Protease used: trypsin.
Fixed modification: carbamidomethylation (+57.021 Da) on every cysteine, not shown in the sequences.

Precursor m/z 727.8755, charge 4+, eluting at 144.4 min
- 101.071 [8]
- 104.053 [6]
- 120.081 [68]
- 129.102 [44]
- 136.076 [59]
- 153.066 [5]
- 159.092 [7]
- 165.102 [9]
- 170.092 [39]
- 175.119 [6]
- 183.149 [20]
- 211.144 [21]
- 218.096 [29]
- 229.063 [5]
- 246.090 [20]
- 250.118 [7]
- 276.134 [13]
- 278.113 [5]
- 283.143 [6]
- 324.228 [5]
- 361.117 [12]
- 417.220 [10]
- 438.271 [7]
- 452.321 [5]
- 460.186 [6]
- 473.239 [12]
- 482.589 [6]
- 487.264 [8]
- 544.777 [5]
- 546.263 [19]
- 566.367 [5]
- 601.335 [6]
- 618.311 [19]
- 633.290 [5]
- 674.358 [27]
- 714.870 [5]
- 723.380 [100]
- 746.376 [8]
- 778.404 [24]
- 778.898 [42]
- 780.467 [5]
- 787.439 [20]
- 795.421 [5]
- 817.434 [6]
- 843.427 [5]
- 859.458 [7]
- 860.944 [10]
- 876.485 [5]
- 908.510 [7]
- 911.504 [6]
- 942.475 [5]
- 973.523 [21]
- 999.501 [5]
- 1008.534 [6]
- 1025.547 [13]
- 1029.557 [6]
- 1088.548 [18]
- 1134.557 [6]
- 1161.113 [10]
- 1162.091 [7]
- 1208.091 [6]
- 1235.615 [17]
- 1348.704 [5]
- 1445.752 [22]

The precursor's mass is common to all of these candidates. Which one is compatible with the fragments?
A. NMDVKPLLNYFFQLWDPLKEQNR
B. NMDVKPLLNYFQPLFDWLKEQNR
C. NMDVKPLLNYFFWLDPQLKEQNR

B

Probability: 99%
Ion assignments: immonium Q 101.071 | immonium M 104.053 | immonium F 120.081 | immonium Y 136.076 | immonium W 159.092 | y1+ 175.119 | internal PL-CO 183.149 | internal PL 211.144 | a2+ 218.096 | b2-NH3+ 229.063 | b2+ 246.090 | internal NY-CO 250.118 | internal FQ 276.134 | internal NY 278.113 | internal PLL 324.228 | b3+ 361.117 | y3+ 417.220 | internal PLLN 438.271 | internal KPLL 452.321 | b4+ 460.186 | internal PLFD 473.239 | y11+++ 482.589 | y7++ 487.264 | y8++ 544.777 | y4+ 546.263 | internal PLLNY 601.335 | y9++ 618.311 | y5+ 674.358 | y11-NH3++ 714.870 | y11++ 723.380 | y12-H2O++ 778.404 | y12-NH3++ 778.898 | y6+ 787.439 | y13++ 860.944 | b8+ 911.504 | y14++ 942.475 | y7+ 973.523 | y15++ 999.501 | b9+ 1025.547 | y8+ 1088.548 | y18++ 1161.113 | y9+ 1235.615 | y10+ 1348.704 | y11+ 1445.752